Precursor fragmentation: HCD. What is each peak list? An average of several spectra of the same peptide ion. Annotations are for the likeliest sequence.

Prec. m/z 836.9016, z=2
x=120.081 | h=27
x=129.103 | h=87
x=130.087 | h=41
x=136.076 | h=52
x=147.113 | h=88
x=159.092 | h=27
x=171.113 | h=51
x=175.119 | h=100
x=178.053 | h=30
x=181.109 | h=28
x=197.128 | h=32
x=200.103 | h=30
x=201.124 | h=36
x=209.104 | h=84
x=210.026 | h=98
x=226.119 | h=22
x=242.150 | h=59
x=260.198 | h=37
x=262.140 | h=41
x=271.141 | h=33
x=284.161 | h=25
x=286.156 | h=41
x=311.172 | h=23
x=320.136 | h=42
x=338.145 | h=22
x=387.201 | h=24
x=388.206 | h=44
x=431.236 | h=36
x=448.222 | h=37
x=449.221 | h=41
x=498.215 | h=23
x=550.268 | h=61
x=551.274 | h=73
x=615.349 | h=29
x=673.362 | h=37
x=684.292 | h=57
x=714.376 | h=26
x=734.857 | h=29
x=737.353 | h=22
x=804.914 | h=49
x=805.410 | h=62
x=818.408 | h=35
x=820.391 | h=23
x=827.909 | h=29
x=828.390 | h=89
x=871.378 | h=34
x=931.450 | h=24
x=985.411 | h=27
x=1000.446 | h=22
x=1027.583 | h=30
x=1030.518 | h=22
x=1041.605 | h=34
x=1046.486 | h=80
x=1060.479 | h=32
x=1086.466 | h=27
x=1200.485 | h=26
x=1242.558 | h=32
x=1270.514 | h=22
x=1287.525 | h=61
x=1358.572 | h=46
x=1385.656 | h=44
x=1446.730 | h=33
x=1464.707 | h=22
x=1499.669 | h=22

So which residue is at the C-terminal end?
Arginine, symbol R.

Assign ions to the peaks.
y1 +R	175.12
y3 +QQ	431.24
y5 +LE	673.36
y7 +EE	931.45
y8 +V	1030.52
y11 +PEE	1385.66
b8	1000.45
b10 +LE	1242.56
y12-NH3	1499.67
prec-NH3++	828.39

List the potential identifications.
RMPEEVEELEQQR
Conf.: firm

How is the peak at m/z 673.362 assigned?
The ion observed at m/z 673.362 is y5. It represents the last 5 residues (LEQQR), charge 1+.

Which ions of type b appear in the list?
b8 and b10.

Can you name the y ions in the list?
y1, y3, y5, y7, y8 and y11.

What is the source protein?
Protein translocase subunit SecA (secA, P10408), residues 832 to 844.